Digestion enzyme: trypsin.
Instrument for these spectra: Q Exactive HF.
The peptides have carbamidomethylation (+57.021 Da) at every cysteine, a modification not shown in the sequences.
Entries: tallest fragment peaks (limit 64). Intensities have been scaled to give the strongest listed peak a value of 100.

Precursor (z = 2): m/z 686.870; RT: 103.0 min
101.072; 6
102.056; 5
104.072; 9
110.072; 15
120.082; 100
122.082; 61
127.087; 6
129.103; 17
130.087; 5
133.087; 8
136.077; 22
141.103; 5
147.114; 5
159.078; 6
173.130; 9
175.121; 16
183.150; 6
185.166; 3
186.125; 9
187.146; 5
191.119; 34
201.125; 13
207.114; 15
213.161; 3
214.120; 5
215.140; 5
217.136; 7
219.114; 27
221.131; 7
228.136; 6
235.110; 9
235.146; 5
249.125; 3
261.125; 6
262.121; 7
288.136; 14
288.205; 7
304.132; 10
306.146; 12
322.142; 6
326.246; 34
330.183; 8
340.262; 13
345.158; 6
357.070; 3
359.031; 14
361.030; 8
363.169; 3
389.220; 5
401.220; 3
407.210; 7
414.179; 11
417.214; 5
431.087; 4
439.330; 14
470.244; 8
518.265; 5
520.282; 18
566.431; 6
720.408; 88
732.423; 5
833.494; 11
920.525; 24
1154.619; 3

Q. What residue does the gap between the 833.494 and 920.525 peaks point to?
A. A gap of 87.031 fits serine (S), residue mass 87.032.

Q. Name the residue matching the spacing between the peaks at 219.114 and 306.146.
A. Observed difference: 87.032. Matching residue: serine (S). Residue mass: 87.032.

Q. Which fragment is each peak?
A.
m/z 175.121: y1
m/z 720.408: y6
m/z 833.494: y7
m/z 920.525: y8
m/z 1154.619: y10
m/z 219.114: b2
m/z 306.146: b3
m/z 288.136: b3-H2O
m/z 191.119: a2
m/z 159.078: internal AS
m/z 173.130: internal SL-CO
m/z 201.125: internal SL
m/z 207.114: internal SF-CO
m/z 235.110: internal SF
m/z 261.125: internal PY
m/z 304.132: internal SFS-H2O
m/z 322.142: internal SFS
m/z 120.082: F immonium
m/z 136.077: Y immonium

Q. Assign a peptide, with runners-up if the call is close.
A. FASFSLPYSVVR - 99%

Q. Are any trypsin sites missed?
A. Missed sites: 0.